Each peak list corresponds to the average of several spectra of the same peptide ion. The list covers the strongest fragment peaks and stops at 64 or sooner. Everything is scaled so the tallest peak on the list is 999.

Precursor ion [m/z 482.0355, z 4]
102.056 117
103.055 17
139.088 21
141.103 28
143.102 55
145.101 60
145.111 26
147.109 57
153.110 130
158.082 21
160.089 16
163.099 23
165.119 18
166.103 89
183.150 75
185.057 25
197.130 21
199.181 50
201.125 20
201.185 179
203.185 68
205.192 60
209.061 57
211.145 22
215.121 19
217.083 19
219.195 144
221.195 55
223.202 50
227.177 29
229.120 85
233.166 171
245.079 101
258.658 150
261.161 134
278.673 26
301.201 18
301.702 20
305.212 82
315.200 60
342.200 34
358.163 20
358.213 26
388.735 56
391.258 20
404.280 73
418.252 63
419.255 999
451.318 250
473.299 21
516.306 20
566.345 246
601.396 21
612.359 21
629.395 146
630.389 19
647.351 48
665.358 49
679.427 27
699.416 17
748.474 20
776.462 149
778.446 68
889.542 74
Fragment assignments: y1+ 451.318 | y2+ 566.345 | y3+ 679.427 | b1+ 419.255 | b2+ 516.306 | b3+ 629.395 | b4+ 776.462 | b5+ 889.542 | b3-NH3+ 612.359 | a1+ 391.258 | a3+ 601.396 | a4+ 748.474 | internal-PL-CO 183.150 | internal-LL-CO 199.181 | internal-LD-CO 201.125 | internal-PL 211.145 | internal-DE-CO 217.083 | internal-LL 227.177 | internal-LD 229.120 | internal-LF-CO 233.166 | internal-DE 245.079 | internal-LF 261.161 | internal-LLD 342.200 | internal-LDE 358.163 | internal-PLF 358.213 | internal-PLFLLD 699.416 | imm(E) 102.056 | whole tag 305.212 | b3+ isotope 630.389
Proposed sequence: (+304.21)-NPLFLLDEIDK(+304.21)
Confidence: 99%
Alternative assignments: none
Mods: an iTRAQ 8-plex tag on the N-terminus and an iTRAQ 8-plex tag on K11 | Chemical formula: C75[13C]14H145N19[15N]2O25 | Explained intensity: 61% | Bonds covered: 8 of 10 | Taxon: Escherichia coli | Order not shown by the fragments: L6-E8

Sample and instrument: Organism of origin: Escherichia coli. The experiment used HCD for fragmentation.